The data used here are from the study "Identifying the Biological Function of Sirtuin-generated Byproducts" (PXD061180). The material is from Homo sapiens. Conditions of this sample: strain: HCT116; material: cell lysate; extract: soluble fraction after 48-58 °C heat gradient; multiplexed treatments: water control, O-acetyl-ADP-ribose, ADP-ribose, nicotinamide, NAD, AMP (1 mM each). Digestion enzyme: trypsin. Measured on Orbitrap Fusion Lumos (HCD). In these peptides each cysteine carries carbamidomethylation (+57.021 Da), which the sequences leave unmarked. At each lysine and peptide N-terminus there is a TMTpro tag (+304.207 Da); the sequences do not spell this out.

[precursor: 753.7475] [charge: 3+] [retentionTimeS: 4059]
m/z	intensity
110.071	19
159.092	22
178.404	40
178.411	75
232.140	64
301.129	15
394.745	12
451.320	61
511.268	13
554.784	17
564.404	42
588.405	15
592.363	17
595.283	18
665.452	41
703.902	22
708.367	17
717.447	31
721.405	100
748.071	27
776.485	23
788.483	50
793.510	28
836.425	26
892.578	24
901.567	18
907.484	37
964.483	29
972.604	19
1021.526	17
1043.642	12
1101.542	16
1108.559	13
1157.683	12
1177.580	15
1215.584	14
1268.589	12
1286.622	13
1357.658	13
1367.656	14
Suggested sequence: SSLEWNSCVVQTLK
Probability correct: 99%
Precursor mass error: -0.9 ppm | Neutral mass: 2258.221 Da | Order not fixed by the main ion series: S1-L3
Fragment ions: y(1) = 451.320, y(2) = 564.404, y(3) = 665.452, y(4) = 793.510, y(5) = 892.578, b(3) = 592.363, b(4) = 721.405, b(5) = 907.484, b(6) = 1021.526, b(7) = 1108.559, b(8) = 1268.589, b(9) = 1367.656, y(4)-NH3 = 776.485, precursor-NH3³⁺ = 748.071, internal WN = 301.129, immonium W = 159.092